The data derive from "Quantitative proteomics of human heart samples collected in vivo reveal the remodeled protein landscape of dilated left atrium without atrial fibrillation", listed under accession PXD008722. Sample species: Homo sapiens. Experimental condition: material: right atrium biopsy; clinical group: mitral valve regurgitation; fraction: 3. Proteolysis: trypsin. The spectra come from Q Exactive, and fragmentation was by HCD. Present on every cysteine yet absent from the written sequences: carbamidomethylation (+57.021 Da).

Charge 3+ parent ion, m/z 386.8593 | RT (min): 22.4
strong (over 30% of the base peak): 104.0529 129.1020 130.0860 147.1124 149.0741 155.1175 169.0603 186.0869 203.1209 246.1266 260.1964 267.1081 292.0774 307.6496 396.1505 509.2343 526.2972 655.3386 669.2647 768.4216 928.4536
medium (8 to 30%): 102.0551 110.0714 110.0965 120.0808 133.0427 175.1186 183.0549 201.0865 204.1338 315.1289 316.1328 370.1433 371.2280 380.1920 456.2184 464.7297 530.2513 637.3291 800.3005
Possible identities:
* VMCIEHEIK	0.99
Molecular formula: C49H83N13O15S2
Calculated mass: 1157.5573 Da
Cleavages seen: 7 of 8
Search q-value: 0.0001
Species: Homo sapiens
Peak annotations: 102.0551 [E immonium], 104.0529 [M immonium], 110.0714 [H immonium], 129.1020 [y_1-18], 130.0860 [y_1-17], 133.0427 [C(cam) immonium], 147.1124 [y_1], 203.1209 [a_2], 260.1964 [y_2], 371.2280 [y_3-18], 380.1920 [internal IEH], 396.1505 [internal EHE], 456.2184 [y_7-17(2+)], 464.7297 [y_7(2+)], 509.2343 [internal IEHE], 526.2972 [y_4], 530.2513 [y_8(2+)], 637.3291 [y_5-18], 655.3386 [y_5], 768.4216 [y_6], 928.4536 [y_7]